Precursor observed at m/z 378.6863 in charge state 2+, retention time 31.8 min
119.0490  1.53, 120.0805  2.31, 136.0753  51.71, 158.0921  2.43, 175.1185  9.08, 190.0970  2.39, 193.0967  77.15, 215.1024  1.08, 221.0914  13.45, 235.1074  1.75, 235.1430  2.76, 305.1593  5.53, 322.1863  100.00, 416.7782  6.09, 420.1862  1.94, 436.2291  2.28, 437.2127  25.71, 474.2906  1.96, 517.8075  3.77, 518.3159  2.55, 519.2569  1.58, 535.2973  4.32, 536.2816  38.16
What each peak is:
ion	m/z
y2	322.19
a2	193.10
Y immonium	136.08
y4	536.28
y3	437.21
b2	221.09
y1	175.12
y2-17	305.16
y1-17	158.09
F immonium	120.08
y3-17	420.19
y4-17	519.26
VN[+0.9840] internal	215.10
Candidates:
1) GYVN[+0.9840]FR 98%
Chemical formula: C35H49N9O10; Error: -2.9 ppm; Intensity explained: 92%; Neutral mass: 755.358 Da; Residues the ladder does not order: G1-Y2

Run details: In terms of species, the sample is from Homo sapiens. Digestion: trypsin. How were the ions fragmented? By HCD.